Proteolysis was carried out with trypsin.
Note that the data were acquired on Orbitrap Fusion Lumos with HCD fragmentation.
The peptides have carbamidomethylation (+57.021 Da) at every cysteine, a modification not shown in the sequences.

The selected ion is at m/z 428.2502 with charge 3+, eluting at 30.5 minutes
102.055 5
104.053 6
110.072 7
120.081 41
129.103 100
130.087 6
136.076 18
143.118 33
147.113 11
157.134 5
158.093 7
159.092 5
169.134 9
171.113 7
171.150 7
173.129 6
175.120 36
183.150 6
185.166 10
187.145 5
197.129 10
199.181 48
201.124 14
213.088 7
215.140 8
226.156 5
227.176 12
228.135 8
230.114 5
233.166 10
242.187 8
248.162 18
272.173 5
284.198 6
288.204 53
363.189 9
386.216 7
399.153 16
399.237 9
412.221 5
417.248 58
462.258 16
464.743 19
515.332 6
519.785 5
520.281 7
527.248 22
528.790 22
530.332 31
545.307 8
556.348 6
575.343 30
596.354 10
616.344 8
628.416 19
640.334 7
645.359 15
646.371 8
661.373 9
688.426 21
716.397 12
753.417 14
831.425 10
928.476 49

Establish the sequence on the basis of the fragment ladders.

Taking the precursor at m/z 428.2502 with its charge of 3+, we get a neutral mass of 1281.729 Da.

y ions in order from the C-terminus, measured from water plus a proton (19.018):
y1 175.120: +156.102 = R
y2 288.204: +113.084 = L/I
y3 417.248: +129.044 = E
y4 530.332: +113.084 = L/I
y5 645.359: +115.027 = D
y6 716.397: +71.038 = A
y7 831.425: +115.028 = D
y8 928.476: +97.051 = P
Between the last y ion and the whole peptide (MH+): 354.26 = an unassigned stretch

From a start of one proton (1.007), the b ions read from the N-terminal end:
b2 227.176: +226.169 = possibly L/I + L/I
b? 753.417: +526.241 = an unassigned stretch

Given the precursor mass, the b ion at 227.176 and the y ion at 928.476 break bonds that are 128.09 apart: K

The steps fix {226.169}KPDADLELR, where a mass stands for residues that they leave open. I and L are not distinguished.

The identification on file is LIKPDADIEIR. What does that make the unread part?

The gap of 226.169 is LI, calculated 226.168.
Whole peptide: calculated 1281.729 Da, measured 1281.729.

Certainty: confident, 99%
Assigned peaks:
102.055 → imm(E)
158.093 → y1-NH3
169.134 → b3-H2O++
175.120 → y1
199.181 → a2
213.088 → int. PD
226.156 → int. KP
227.176 → b2
242.187 → int. IK
288.204 → y2
399.153 → int. PDAD
399.237 → y3-H2O
412.221 → int. KPDA
417.248 → y3
464.743 → y8++
519.785 → y9-H2O++
520.281 → y9-NH3++
528.790 → y9++
530.332 → y4
645.359 → y5
716.397 → y6
753.417 → b7
831.425 → y7
928.476 → y8